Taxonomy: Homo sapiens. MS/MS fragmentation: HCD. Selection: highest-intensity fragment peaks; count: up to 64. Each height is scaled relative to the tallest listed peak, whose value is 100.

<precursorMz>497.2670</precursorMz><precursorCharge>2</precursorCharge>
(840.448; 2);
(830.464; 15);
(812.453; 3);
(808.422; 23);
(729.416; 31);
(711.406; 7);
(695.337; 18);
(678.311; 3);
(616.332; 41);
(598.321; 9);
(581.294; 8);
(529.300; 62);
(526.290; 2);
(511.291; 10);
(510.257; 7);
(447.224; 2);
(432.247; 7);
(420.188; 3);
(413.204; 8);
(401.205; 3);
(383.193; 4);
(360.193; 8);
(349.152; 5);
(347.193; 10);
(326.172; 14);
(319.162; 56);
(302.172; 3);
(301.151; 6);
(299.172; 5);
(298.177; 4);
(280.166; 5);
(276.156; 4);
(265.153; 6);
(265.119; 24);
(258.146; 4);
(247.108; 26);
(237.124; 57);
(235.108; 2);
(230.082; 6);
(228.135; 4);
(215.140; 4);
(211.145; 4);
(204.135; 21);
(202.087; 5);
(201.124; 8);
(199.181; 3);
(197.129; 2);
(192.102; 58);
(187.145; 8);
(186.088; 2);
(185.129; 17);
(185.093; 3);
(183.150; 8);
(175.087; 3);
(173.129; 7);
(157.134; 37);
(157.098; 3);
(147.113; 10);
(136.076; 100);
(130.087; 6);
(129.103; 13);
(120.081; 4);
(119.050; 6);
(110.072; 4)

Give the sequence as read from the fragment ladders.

A neutral mass of 992.519 Da follows from the precursor at m/z 497.2670 with charge 2+.

y ions: C-terminus first, starting mass water plus a proton (19.018):
y1 147.113: +128.095 = K
y2 204.135: +57.022 = G
y3 319.162: +115.027 = a gap consistent with D
y4 432.247: +113.085 = L/I
y5 529.300: +97.053 = P
y6 616.332: +87.032 = S
y7 729.416: +113.084 = L/I
y8 830.464: +101.048 = T
MH+ minus the last y ion: 163.06 = Y

The steps fix YTLSPL<gap 115.027>GK, where a mass stands for residues that they leave open. Any L could be I.

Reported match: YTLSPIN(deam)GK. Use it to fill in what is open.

N(deam) weighs 115.027, for the gap of 115.027.
Its calculated mass is 992.518 Da, and the precursor gives 992.519.

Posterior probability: 0.99
Interpreted peaks:
immonium Y: 136.076
y_5: 529.300
a_2: 237.124
y_3: 319.162
y_6: 616.332
y_7: 729.416
b_2-H2O: 247.108
b_2: 265.119
y_2: 204.135
y_8: 830.464
int. PIN(deam): 326.172
y_1-H2O: 129.103
y_1: 147.113
y_6-H2O: 598.321
int. TL-CO: 187.145
b_3-H2O: 360.193
int. LS: 201.124
int. SPIN(deam): 413.204
int. PI-CO: 183.150
y_4: 432.247
int. LS-CO: 173.129
y_7-H2O: 711.406
y_3-H2O: 301.151
y_1-NH3: 130.087
y_5²⁺: 265.153
int. LSP-H2O: 280.166
int. TL: 215.140
int. PI: 211.145
int. PIN(deam)G: 383.193
int. LSP: 298.177
y_8-H2O: 812.453
int. TLS: 302.172
int. SP: 185.093
int. SP-CO: 157.098
int. TL-H2O: 197.129
b_4-H2O: 447.224